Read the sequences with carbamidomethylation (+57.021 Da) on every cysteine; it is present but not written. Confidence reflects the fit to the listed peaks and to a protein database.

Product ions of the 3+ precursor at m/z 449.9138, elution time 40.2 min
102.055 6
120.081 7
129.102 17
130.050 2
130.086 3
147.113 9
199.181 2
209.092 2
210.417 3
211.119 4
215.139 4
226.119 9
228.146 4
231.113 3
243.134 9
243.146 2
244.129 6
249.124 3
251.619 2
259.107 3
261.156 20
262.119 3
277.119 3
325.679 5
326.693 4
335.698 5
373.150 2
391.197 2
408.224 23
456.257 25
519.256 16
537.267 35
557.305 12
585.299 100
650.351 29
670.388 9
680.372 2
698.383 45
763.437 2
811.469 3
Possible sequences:
1. ARIDEIIEFNK [99%]
Mods: none
Calculated mass: 1346.7194 Da
Error: +0.1 ppm
Cleavages seen: 8 of 10
Protein's organism: Cupriavidus necator
Neutral mass: 1346.720 Da
Order taken from the database: A1-R2, I3-D4
Identified fragments: 585.299 [b5] | 698.383 [b6] | 537.267 [y4] | 650.351 [y5] | 456.257 [b4] | 408.224 [y3] | 261.156 [y2] | 129.102 [y1-H2O] | 519.256 [y4-H2O] | 557.305 [a5] | 670.388 [a6] | 243.134 [int EI] | 147.113 [y1] | 120.081 [Imm-F] | 102.055 [Imm-E] | 244.129 [y2-NH3] | 325.679 [y5²⁺] | 215.139 [int EI-CO] | 211.119 [b2-NH3] | 228.146 [b2] | 811.469 [b7] | 130.086 [y1-NH3] | 249.124 [int EF-CO] | 259.107 [int EF-H2O] | 262.119 [int FN] | 277.119 [int EF] | 391.197 [y3-NH3] | 680.372 [b6-H2O] | 243.146 [y2-H2O] | 763.437 [y6]

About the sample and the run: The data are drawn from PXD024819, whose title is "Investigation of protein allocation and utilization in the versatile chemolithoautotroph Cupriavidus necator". Species of origin: Cupriavidus necator H16. Conditions of this sample: strain: H16 (DSM 428); genome: GCA_000009285.2; material: whole cells; setting: chemostat steady state; medium: minimal medium, ammonium limitation (fructose carbon source); dilution rate: 0.25 per hour. Cleaved with trypsin. Instrument: Q Exactive HF; fragmentation: HCD.